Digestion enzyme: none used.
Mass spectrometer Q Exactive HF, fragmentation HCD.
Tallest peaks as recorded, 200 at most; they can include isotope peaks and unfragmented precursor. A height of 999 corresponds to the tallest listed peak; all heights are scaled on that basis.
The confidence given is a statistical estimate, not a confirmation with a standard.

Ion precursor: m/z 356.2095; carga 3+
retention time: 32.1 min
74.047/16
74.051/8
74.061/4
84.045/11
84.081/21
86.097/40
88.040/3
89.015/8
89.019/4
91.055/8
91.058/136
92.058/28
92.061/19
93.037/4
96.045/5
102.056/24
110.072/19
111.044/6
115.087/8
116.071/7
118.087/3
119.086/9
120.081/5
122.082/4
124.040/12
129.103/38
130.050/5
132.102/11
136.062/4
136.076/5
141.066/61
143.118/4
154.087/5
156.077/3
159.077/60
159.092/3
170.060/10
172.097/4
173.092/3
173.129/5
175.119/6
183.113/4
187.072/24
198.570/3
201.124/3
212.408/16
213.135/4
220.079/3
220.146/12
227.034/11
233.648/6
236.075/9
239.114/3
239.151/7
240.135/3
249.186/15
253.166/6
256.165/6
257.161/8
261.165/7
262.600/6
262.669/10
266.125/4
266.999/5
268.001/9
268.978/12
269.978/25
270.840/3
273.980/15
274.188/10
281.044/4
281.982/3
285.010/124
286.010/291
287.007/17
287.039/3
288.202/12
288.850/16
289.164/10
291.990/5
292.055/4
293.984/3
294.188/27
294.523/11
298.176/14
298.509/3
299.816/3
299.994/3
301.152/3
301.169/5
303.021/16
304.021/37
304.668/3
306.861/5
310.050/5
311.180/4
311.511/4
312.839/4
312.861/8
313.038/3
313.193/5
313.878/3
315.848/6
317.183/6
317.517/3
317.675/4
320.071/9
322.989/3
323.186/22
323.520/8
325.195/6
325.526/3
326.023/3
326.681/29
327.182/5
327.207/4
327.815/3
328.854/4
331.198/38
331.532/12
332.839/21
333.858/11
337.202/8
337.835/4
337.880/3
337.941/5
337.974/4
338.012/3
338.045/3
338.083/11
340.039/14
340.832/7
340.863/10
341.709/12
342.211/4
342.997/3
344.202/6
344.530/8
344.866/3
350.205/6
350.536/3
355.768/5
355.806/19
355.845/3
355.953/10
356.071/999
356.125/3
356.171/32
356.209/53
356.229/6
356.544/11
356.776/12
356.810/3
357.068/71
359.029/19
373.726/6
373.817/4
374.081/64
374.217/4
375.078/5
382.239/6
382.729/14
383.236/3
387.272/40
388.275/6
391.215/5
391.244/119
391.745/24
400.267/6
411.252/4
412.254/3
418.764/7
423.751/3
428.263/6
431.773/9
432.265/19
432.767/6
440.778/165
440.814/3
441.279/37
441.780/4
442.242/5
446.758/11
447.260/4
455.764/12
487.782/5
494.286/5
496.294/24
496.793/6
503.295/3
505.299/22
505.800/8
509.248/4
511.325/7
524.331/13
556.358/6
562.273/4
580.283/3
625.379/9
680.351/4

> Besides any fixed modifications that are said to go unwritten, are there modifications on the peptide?
No modifications to list.

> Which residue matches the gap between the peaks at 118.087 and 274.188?
With a residue mass of 156.101, arginine (R) matches the gap of 156.101.

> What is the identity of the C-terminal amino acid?
Valine [V].

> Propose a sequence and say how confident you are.
GEVRTHIRV, almost certain, 99%

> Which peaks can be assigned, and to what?
imm. T 74.061 | imm. E-H2O 84.045 | imm. L/I 86.097 | imm. E 102.056 | imm. H 110.072 | y1 118.087 | a2 159.077 | b2 187.072 | y2-NH3 257.161 | y6(3+) 261.165 | y4(2+) 262.669 | y2 274.188 | y7(3+) 294.188 | y7(3+) 13C 294.523 | y8(3+) 337.202 | p-H2O(3+) 350.205 | p-H2O(3+) 13C 350.536 | p(3+) 356.209 | p(3+) 13C 356.544 | y6-H2O(2+) 382.239 | y6-NH3(2+) 382.729 | y3 387.272 | y3 13C 388.275 | y6(2+) 391.244 | y6(2+) 13C 391.745 | y7-H2O(2+) 431.773 | y7-NH3(2+) 432.265 | y7-NH3(2+) 13C 432.767 | y7(2+) 440.778 | y7(2+) 13C 441.279 | y7(2+) 13C2 441.780 | b4 442.242 | internal-VRTH 494.286 | y8-H2O(2+) 496.294 | y8-H2O(2+) 13C 496.793 | y8(2+) 505.299 | y8(2+) 13C 505.800 | y4 524.331 | y5 625.379 | b6 680.351